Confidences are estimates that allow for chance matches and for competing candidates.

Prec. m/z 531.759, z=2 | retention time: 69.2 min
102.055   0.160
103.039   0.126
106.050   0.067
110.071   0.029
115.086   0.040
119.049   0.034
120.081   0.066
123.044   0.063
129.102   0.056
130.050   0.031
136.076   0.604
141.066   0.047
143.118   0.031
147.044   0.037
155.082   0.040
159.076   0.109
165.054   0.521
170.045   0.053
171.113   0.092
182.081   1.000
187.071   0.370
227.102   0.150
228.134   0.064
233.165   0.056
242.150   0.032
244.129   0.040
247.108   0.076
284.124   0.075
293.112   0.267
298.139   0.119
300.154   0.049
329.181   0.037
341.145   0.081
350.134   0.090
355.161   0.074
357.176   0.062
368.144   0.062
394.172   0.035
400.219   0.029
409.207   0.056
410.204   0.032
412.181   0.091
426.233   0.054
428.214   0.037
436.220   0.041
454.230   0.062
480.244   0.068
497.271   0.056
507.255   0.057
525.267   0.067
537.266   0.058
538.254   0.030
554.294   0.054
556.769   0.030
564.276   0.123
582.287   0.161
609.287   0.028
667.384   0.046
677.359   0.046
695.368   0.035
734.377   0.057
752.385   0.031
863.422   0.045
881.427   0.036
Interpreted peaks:
y1 +Y: 182.081
y3 +GE: 368.144
y5 +GL: 538.254
y6 +A: 609.287
b2 +LG: 171.113
b3 +G: 228.134
b5 +PE: 454.230
b6 +A: 525.267
b7 +G: 582.287
b8 +L: 695.368
b10 +GE: 881.427
y2-H2O: 293.112
y3-H2O: 350.134
b5-H2O: 436.220
b6-H2O: 507.255
b7-H2O: 564.276
b8-H2O: 677.359
b9-H2O: 734.377
b10-H2O: 863.422
a2: 143.118
a5: 426.233
a6: 497.271
a7: 554.294
GP internal: 155.082
GE-CO internal: 159.076
GE internal: 187.071
PE internal: 227.102
AGL internal: 242.150
GPE internal: 284.124
PEA internal: 298.139
LGE internal: 300.154
GGPE internal: 341.145
GPEA internal: 355.161
GLGE internal: 357.176
immonium E: 102.055
immonium Y: 136.076
Peptide candidates:
  LGGPEAGLGEY (prob. 99%)
Modified residues: none
Molecular formula: C47H71N11O17
Share of listed intensity explained: 70%
Backbone bonds with an ion: 7 of 10
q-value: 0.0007
Protein: Ferritin light chain (FTL, P02792)
Residues: 155-165
Protein's organism: Homo sapiens
Measured neutral mass: 1061.503 Da
Residues whose order the peaks leave open: L1-G2, P4-E5, G9-E10

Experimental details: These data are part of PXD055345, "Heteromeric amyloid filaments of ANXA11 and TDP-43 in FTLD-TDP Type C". Material from Homo sapiens was analysed. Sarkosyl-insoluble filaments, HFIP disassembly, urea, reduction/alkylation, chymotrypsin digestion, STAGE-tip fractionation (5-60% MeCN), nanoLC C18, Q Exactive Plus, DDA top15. Digestion: chymotrypsin. Fragment spectra were generated by HCD and measured on Q Exactive Plus.